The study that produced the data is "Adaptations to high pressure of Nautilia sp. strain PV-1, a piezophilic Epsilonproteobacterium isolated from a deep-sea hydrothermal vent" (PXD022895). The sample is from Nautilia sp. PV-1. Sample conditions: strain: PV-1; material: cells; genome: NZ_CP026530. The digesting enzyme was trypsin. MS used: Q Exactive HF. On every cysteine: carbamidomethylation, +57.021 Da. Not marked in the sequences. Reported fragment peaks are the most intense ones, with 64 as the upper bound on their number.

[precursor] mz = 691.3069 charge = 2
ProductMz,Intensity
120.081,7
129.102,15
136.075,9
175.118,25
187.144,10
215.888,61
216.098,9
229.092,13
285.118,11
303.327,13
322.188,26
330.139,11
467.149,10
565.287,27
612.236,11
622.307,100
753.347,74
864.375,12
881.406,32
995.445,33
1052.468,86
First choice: GGNTGNQMGGWFR (almost certain, 99%)
Molecular formula: C58H84N20O18S
Precursor mass error: -0.1 ppm
Bond coverage: 9 of 12
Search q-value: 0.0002
Source protein: Twin-arginine translocation pathway signal (NAMH_0875, B9L9H0)
Protein positions: 148-160
Measured neutral mass: 1380.599 Da
Order taken from the database: G1-N3, G10-W11
What each peak is: imm F = 120.081, y1 = 175.118, internal-NT = 216.098, b3 = 229.092, y2 = 322.188, b4 = 330.139, y4 = 565.287, b7-NH3 = 612.236, y5 = 622.307, y6 = 753.347, y7-NH3 = 864.375, y7 = 881.406, y8 = 995.445, y9 = 1052.468